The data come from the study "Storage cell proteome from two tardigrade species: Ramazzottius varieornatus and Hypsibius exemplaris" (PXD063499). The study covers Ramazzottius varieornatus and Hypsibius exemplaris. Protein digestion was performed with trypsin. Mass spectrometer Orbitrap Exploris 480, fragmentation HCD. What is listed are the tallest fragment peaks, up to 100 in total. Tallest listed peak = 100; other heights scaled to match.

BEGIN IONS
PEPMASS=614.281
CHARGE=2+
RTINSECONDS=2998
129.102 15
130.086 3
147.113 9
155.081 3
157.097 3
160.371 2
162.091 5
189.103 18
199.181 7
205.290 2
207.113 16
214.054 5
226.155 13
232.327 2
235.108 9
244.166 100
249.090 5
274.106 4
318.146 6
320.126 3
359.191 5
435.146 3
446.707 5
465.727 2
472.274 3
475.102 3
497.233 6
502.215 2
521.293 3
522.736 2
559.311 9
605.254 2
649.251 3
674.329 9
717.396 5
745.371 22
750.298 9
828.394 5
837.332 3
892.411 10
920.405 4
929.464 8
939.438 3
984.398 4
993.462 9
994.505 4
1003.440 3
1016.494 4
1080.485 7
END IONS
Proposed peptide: FSTM(ox)ADSLDPK (confidence 99%)
Modifications: oxidation on M4
Calculated monoisotopic mass: 1226.5489 Da
Intensity explained: 75%
Assignments: 129.10: y1-18 | 130.09: y1-17 | 147.11: y1 | 207.11: a2 | 226.16: y2-18 | 235.11: b2 | 244.17: y2 | 249.09: internal-TM(ox) | 274.11: internal-ADS | 318.15: b3-18 | 320.13: internal-TM(ox)A | 359.19: y3 | 446.71: y8(2+) | 472.27: y4 | 497.23: y9(2+) | 559.31: y5 | 605.25: b6-64 | 674.33: y6 | 745.37: y7 | 892.41: y8 | 920.41: b9-64 | 929.46: y9-64 | 984.40: b9 | 993.46: y9 | 1016.49: y10-64 | 1080.49: y10